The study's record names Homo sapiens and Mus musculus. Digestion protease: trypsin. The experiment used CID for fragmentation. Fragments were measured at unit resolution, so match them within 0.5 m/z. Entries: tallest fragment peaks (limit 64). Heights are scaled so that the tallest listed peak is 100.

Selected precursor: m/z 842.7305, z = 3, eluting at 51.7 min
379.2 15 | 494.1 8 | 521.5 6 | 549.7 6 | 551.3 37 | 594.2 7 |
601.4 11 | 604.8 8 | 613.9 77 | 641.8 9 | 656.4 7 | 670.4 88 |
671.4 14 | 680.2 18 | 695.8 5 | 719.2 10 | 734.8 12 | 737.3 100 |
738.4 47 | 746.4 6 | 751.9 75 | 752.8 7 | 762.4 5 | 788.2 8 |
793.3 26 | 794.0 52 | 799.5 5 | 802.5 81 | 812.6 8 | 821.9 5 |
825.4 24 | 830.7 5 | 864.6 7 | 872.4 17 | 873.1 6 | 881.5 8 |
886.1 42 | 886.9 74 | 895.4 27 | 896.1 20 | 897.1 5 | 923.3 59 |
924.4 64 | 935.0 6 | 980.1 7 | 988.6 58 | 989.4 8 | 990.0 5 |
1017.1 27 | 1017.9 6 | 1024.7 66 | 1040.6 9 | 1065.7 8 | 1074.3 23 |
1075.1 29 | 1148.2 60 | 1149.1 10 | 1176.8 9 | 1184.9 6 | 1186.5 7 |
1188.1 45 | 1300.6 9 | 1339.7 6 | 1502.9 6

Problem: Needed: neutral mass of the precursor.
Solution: M = (m/z − 1.00728) × 3 = 2525.170 Da.

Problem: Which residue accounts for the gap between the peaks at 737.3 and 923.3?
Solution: The gap comes to 186.0. The residue that fits is tryptophan (W), residue mass 186.1.

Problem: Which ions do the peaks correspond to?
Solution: y3 379.2, y4 494.1, y5 551.3, y6 680.2, y7 737.3, y8 923.3, y9 1024.7, y10++ 594.2, y11 1300.6, b8 1040.6, b10++ 613.9, b11 1339.7, b11++ 670.4, b12 1502.9, b12++ 751.9, b13++ 802.5, b14++ 895.4, b15++ 924.4, b16++ 988.6, b17++ 1017.1, b18++ 1074.3, b19++ 1148.2, b20++ 1176.8, y7-H2O 719.2, y11-H2O++ 641.8, y13-H2O++ 734.8, b10-H2O++ 604.8, b18-H2O++ 1065.7, b13-H2O++ or y14-NH3++ 793.3, y7 13C 738.4

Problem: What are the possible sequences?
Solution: [+229.1629]-HSAAVTEDGELYTWGEGDFGR 0.99

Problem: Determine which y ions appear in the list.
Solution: y3, y4, y5, y6, y7, y8, y9, y10 and y11.

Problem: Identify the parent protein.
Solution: Probable E3 ubiquitin-protein ligase HERC1 (HERC1, Q15751, Homo sapiens), residues 522 to 542 (shared; other genes: 1).

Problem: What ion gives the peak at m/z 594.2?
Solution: The ion observed at m/z 594.2 is y10++. It represents the last 10 residues (YTWGEGDFGR), charge 2+.